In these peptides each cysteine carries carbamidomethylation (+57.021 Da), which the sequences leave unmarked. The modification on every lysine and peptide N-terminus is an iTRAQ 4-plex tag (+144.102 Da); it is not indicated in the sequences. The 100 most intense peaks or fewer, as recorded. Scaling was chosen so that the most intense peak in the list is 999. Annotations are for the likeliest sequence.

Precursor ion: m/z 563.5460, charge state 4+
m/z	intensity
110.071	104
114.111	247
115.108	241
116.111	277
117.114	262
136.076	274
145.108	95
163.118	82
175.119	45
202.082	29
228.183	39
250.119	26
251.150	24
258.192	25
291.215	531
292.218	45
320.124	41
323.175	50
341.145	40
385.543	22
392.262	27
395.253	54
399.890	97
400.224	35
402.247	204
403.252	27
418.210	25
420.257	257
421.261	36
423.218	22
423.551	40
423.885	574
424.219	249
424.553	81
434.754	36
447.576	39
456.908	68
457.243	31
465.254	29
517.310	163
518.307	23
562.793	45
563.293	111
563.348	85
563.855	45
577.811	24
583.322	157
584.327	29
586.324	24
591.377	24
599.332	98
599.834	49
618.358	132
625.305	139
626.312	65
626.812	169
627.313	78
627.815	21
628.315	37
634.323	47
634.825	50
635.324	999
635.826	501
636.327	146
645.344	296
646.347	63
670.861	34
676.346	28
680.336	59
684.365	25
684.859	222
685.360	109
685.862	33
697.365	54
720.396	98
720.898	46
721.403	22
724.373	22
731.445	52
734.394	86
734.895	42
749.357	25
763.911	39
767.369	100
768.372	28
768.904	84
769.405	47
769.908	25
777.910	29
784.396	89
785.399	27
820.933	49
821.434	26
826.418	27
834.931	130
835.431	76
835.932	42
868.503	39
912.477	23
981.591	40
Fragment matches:
reporter 114.111
reporter 115.108
reporter 116.111
reporter 117.114
Imm-Y 136.076
intact tag 145.108
int. SN 202.082
y1 291.215
y1 iso1 292.218
b4 2+ 323.175
int. PQD 341.145
b8 3+ 385.543
y2-H2O 402.247
y2-H2O iso1 403.252
y2 420.257
y2 iso1 421.261
b9 3+ 423.885
b9 3+ iso1 424.219
b9 3+ iso2 424.553
b10 3+ 456.908
b10 3+ iso1 457.243
b6 2+ 465.254
b8 2+ 577.811
y3 583.322
y3 iso1 584.327
int. PQDVVS 626.312
b9-NH3 2+ 626.812
b9-NH3 2+ iso1 627.313
b9-NH3 2+ iso2 627.815
b9 2+ 635.324
b9 2+ iso1 635.826
b9 2+ iso2 636.327
b4 645.344
b4 iso1 646.347
b10-NH3 2+ 676.346
y4-NH3 680.336
b10 2+ 684.859
b10 2+ iso1 685.360
b10 2+ iso2 685.862
y4 697.365
b11 2+ 734.394
b11 2+ iso1 734.895
y5-NH3 767.369
y5-NH3 iso1 768.372
b12-H2O 2+ 768.904
b12-H2O 2+ iso1 769.405
b12-H2O 2+ iso2 769.908
b12 2+ 777.910
y5 784.396
y5 iso1 785.399
b13-NH3 2+ 826.418
b13 2+ 834.931
b13 2+ iso1 835.431
b13 2+ iso2 835.932
b6-NH3 912.477
Top candidate: RTQDQRPQDVVSNYEK
Posterior probability: 99%
Alternative assignments: none
Modifications: only the fixed ones
Precursor error: -2.1 ppm
Matched intensity: 76%
Cleavages seen: 10 of 15
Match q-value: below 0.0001
From protein: Mitochondria-eating protein (Spata18, Q0P557)
Protein positions: 203-218
Protein's organism: Mus musculus
Precursor neutral mass: 2250.155 Da
Order not fixed by the main ion series: R1-D4, Q5-R6, P7-Q8

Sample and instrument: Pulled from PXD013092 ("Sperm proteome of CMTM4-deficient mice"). The sample analysed here came from Mus musculus. Sample conditions: material: sperm; itraq mix: Cmtm4 knockout and wild type. Peptides were generated by digestion with trypsin. The spectra were recorded on Q Exactive.